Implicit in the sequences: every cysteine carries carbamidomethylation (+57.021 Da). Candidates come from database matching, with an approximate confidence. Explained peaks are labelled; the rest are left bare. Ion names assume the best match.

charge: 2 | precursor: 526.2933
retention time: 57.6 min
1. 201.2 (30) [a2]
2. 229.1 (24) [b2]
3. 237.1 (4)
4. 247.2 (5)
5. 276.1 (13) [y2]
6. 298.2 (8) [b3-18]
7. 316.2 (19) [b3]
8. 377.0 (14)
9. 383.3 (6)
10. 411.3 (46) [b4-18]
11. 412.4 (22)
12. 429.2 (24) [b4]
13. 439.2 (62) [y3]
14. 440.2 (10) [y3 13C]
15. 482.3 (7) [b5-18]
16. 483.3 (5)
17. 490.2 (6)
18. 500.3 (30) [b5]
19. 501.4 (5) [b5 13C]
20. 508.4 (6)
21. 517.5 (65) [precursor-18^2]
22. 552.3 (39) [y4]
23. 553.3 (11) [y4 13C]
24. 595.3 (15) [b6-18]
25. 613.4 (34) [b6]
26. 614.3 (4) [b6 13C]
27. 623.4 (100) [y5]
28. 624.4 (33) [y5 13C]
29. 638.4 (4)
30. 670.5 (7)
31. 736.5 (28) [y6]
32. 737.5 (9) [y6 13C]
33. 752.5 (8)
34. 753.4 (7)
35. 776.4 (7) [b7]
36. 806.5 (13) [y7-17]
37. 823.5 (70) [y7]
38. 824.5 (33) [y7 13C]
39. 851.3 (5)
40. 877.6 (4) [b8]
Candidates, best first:
  DLSIAIYTR | 0.99
Mods: none
Chemical formula: C47H78N12O15
Monoisotopic mass: 1050.5710 Da
Precursor mass error: +1.0 ppm
Bond coverage: 7 of 8

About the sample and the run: The sample derives from Cutibacterium granulosum DSM 20700. Digestion enzyme: trypsin. The mass spectrometer used was Orbitrap Fusion Lumos, with CID as the fragmentation method. Low-resolution MS/MS; allow 0.5 m/z on fragment masses.